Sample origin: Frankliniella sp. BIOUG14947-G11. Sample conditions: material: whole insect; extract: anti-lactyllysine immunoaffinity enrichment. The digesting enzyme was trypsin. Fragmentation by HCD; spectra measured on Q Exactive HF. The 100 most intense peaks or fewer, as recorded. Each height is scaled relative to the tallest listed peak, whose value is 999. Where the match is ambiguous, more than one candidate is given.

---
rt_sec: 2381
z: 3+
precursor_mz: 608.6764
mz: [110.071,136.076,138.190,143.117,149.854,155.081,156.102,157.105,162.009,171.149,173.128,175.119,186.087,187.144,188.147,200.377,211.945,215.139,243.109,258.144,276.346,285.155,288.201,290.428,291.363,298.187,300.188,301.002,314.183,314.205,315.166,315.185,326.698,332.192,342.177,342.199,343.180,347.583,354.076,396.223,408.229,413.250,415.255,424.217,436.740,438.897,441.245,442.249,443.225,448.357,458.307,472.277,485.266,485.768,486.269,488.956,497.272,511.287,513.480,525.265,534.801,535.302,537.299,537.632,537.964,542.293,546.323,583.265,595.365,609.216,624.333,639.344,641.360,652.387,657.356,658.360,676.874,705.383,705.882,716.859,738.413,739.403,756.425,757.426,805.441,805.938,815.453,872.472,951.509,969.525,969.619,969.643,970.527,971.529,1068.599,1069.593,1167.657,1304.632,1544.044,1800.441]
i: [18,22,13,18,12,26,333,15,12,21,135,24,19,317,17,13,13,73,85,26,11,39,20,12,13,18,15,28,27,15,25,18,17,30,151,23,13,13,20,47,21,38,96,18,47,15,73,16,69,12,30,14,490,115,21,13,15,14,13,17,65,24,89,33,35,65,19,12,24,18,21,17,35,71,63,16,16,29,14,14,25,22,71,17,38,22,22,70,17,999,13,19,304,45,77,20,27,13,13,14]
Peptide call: TLK(lac)GGQVVPGYGHAVLR
Assignment confidence: fairly high, 90%
Formula: C82H134N24O23 | Matched intensity: 75% | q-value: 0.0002 | From protein: Citrate synthase (LOC113204726, A0A6J1S3K9) | Protein positions: 337-353 | Neutral mass: 1823.007 Da
What each peak is: y1 at 175.119, y2 at 288.201, y4 at 458.307, y5 at 595.365, y5 2+ at 298.187, y6 at 652.387, y6 2+ at 326.698, y7 at 815.453, y7 2+ at 408.229, y8 at 872.472, y8 2+ at 436.740, y9 at 969.525, y9 2+ at 485.266, y10 at 1068.599, y10 2+ at 534.801, y11 at 1167.657, y13 2+ at 676.874, y14 2+ at 705.383, y15 2+ at 805.441, y15 3+ at 537.299, b2 at 215.139, b3 at 415.255, b4 at 472.277, b6 at 657.356, b7 at 756.425, b5-H2O at 511.287, b6-H2O at 639.344, b7-H2O at 738.413, b7-NH3 at 739.403, a2 at 187.144, internal-PG at 155.081, internal-GQ at 186.087, internal-GGQ at 243.109, internal-K(lac)G at 258.144, internal-GQV at 285.155, internal-LK(lac) at 314.205, internal-K(lac)GG at 315.166, internal-GGQV at 342.177, internal-K(lac)GGQ at 443.225, internal-PGYGHA at 583.265, immonium H at 110.071, immonium Y at 136.076, a2 isotope at 188.147, internal-GGQV isotope at 343.180, y9 2+ isotope at 485.768, y9 2+ 2nd isotope at 486.269, y10 2+ isotope at 535.302, y15 3+ isotope at 537.632, y15 3+ 2nd isotope at 537.964, b6 isotope at 658.360, y14 2+ isotope at 705.882, b7 isotope at 757.426, y15 2+ isotope at 805.938, y9 isotope at 970.527, y9 2nd isotope at 971.529